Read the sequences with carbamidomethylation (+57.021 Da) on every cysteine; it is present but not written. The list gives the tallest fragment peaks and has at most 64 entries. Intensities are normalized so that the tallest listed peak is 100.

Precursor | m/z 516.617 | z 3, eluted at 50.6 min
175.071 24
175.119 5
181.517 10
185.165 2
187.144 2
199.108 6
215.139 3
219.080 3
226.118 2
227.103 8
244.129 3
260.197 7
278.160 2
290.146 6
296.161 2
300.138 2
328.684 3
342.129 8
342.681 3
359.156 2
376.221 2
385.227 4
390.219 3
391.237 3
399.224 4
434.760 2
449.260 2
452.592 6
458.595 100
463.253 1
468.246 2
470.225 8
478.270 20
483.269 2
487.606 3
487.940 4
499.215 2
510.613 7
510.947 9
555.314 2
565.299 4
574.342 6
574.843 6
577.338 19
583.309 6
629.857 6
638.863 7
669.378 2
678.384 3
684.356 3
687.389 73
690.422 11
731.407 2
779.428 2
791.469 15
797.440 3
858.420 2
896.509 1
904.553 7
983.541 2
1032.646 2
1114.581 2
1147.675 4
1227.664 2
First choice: SSPEDKLTLVSMLK (prob. 99%)
Modified residues: none
Formula: C67H118N16O23S
Calculated mass: 1546.8276 Da
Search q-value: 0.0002
Measured neutral mass: 1546.829 Da
Order not fixed by the main ion series: L13-K14
Fragment annotation:
m/z 260.197: y2
m/z 391.237: y3
m/z 478.270: y4
m/z 577.338: y5
m/z 690.422: y6
m/z 791.469: y7
m/z 904.553: y8
m/z 1032.646: y9
m/z 1147.675: y10
m/z 574.342: y10^2+
m/z 638.863: y11^2+
m/z 687.389: y12^2+
m/z 458.595: y12^3+
m/z 487.606: y13^3+
m/z 175.071: b2
m/z 858.420: b8
m/z 629.857: y11-18^2+
m/z 678.384: y12-18^2+
m/z 244.129: a3
m/z 510.613: prec-18^3+
m/z 187.144: internal LT-28
m/z 199.108: internal PE-28
m/z 215.139: internal LT
m/z 219.080: internal SM
m/z 227.103: internal PE
m/z 342.129: internal PED
m/z 470.225: internal PEDK
m/z 583.309: internal PEDKL
m/z 684.356: internal PEDKLT
m/z 487.940: y13^3+ iso1
m/z 510.947: prec-18^3+ iso1
m/z 574.843: y10^2+ iso1

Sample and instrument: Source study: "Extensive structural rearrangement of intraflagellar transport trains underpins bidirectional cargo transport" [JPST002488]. The sample originates from Chlamydomonas reinhardtii. Digestion: trypsin. Acquisition instrument: Orbitrap Eclipse.